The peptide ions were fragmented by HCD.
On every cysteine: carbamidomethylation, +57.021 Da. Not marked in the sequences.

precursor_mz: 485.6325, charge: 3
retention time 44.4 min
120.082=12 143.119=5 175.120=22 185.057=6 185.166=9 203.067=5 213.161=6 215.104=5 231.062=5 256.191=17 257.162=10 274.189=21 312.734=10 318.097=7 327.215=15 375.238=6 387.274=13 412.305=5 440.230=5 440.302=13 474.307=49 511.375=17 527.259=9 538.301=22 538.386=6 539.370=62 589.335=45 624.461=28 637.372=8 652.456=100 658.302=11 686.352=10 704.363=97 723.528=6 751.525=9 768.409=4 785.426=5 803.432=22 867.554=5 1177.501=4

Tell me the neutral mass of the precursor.
Computed: 1453.876 Da. Method: (m/z − 1.00728) × 3.

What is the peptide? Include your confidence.
[Acetyl]-KRIVLVDDSIVR - 98%

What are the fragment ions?
- a1, 143.119
- y1, 175.120
- DS-H2O internal, 185.057
- IV-CO internal, 185.166
- DS internal, 203.067
- IV internal, 213.161
- VD internal, 215.104
- DD internal, 231.062
- y2-NH3, 257.162
- y2, 274.189
- DDS internal, 318.097
- b2, 327.215
- y3, 387.274
- a3, 412.305
- b3, 440.302
- y4, 474.307
- a4, 511.375
- b4, 539.370
- y5, 589.335
- a5, 624.461
- b5, 652.456
- y6-H2O, 686.352
- y6, 704.363
- a6, 723.528
- b6, 751.525
- y7-H2O, 785.426
- y7, 803.432

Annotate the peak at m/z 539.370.
The peak at m/z 539.370 comes from b4, that is, the first 4 residues (KRIV), charge 1+.

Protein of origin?
Amidophosphoribosyltransferase (PPAT, Q06203), residues 383 to 394.

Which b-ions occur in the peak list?
b2, b3, b4, b5 and b6.

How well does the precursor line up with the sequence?
By calculation the m/z is 485.6278, which means an error of +9.6 ppm.